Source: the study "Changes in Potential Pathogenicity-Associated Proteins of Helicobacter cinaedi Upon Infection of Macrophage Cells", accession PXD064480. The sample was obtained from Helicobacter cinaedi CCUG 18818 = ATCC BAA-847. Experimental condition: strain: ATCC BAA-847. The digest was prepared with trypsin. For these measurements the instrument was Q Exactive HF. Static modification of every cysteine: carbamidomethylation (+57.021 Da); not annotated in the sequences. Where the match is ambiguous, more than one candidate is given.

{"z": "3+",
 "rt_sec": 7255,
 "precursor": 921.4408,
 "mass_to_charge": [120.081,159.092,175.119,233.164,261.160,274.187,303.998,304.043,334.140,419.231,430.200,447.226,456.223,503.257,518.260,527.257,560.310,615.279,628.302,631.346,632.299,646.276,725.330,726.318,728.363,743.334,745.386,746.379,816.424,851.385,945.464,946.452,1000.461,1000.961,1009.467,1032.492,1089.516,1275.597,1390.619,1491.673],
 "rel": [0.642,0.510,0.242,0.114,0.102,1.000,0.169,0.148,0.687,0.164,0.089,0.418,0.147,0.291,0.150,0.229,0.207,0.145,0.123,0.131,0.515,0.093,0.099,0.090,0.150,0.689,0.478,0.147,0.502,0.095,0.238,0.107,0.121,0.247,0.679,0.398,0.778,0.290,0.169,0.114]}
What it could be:
1. ADFIIANPPFNATDWGSEALENDVR | 0.99
PTMs: none
Elemental formula: C123H180N32O41
Monoisotopic mass: 2761.2984 Da
Share of listed intensity explained: 81%
Bond coverage: 16 of 24
Protein match: site-specific DNA-methyltransferase (adenine-specific) (HCBAA847_2281, A0AAI8MQF9)
Location: 268-292
Taxon: Helicobacter cinaedi
Residues the ladder does not order: A1-F3, P8-A12, A19-L20, N22-D23
Interpreted peaks: 120.081 immonium F, 159.092 immonium W, 175.119 y_1, 233.164 int. FI-CO, 261.160 int. FI, 274.187 y_2, 334.140 b_3, 419.231 a_4, 447.226 b_4, 456.223 int. NPPF, 503.257 y_4, 560.310 b_5, 615.279 y_5-NH3, 631.346 b_6, 632.299 y_5, 728.363 b_7-NH3, 745.386 b_7, 816.424 y_7, 945.464 y_8, 1000.461 y_18-H2O^2+, 1000.961 y_18-NH3^2+, 1009.467 y_18^2+, 1032.492 y_9, 1089.516 y_10, 1275.597 y_11, 1390.619 y_12, 1491.673 y_13